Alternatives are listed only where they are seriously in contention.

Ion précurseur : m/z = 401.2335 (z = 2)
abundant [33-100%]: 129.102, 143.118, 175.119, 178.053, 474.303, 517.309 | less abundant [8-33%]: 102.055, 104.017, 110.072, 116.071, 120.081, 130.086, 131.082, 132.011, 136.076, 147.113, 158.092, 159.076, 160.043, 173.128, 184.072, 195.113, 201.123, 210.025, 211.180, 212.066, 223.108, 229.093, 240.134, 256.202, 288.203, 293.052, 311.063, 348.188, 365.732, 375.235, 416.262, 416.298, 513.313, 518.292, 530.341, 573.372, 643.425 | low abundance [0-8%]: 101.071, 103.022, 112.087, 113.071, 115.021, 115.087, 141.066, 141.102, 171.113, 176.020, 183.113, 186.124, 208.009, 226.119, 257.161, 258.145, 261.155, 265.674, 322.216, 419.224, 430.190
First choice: NNVVTVR
Certainty: 0.98
Close rivals: n/a
Modifications: none | Formula: C33H60N12O11 | Precursor error: +2.5 ppm | Explained intensity: 21% | Bond coverage: 4 of 6 | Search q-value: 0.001 | Neutral mass: 800.452 Da | Order not shown by the fragments: T5-V6
Assignments:
y_1 175.119
y_3 375.235
y_4 474.303
y_5 573.372
b_2 229.093
y_1-17 158.092
y_2-17 257.161
b_2-17 212.066
Imm-R-17 112.087

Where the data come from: Sample origin: Macrostomum lignano. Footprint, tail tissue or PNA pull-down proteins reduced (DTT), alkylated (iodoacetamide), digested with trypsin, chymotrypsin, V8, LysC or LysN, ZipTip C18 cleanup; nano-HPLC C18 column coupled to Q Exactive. The sample was digested using trypsin. Instrument: Q Exactive; fragmentation: HCD.